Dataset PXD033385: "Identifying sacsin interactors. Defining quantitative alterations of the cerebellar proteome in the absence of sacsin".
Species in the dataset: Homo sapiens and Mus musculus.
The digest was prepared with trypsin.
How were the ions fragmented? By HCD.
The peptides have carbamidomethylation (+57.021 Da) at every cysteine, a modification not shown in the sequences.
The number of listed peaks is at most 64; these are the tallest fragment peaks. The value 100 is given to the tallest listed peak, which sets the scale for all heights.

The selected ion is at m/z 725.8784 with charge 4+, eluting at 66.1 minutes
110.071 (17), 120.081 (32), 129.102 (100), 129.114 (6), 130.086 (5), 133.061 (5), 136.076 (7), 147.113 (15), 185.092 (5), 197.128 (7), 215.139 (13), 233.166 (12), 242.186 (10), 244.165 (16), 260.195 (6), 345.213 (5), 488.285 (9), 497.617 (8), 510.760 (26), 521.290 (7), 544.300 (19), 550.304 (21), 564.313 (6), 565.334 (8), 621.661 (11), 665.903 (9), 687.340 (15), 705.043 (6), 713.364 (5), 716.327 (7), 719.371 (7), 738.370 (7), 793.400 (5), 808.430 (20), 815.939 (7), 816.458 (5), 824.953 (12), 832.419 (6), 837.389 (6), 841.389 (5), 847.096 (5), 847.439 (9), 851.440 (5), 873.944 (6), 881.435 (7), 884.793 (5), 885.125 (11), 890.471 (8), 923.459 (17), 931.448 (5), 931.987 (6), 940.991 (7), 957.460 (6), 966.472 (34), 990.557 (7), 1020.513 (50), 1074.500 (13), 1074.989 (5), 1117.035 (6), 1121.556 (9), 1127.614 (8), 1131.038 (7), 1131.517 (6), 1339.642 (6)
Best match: FLKPVELRLPHCASMTPDGWSFALK, probability 90%
Modified residues: only the fixed ones; Elemental formula: C134H206N34O34S2; Precursor mass error: -1.1 ppm; Explained intensity: 58%; Bonds covered: 11 of 24; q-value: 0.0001; Protein's organism: Mus musculus; Stretches of unproven order: F1-H11, G19-W20, S21-A23
Peak labels: y1-H2O = 129.102, y9 = 1020.513, Imm-F = 120.081, y9 2+ = 510.760, b14 3+ = 550.304, y7 = 808.430, y8 = 923.459, Imm-H = 110.071, y1 = 147.113, b14 2+ = 824.953, a2 = 233.166, y2-H2O = 242.186, y10 = 1121.556, b11 2+ = 665.903, y5 = 565.334, b12 3+ = 497.617, b15 2+ = 890.471, b13 3+ = 521.290, b16 2+ = 940.991, b14-H2O 2+ = 815.939, int PV = 197.128, b16-H2O 2+ = 931.987, y2 = 260.195, y12 = 1339.642, Imm-R = 129.114, y1-NH3 = 130.086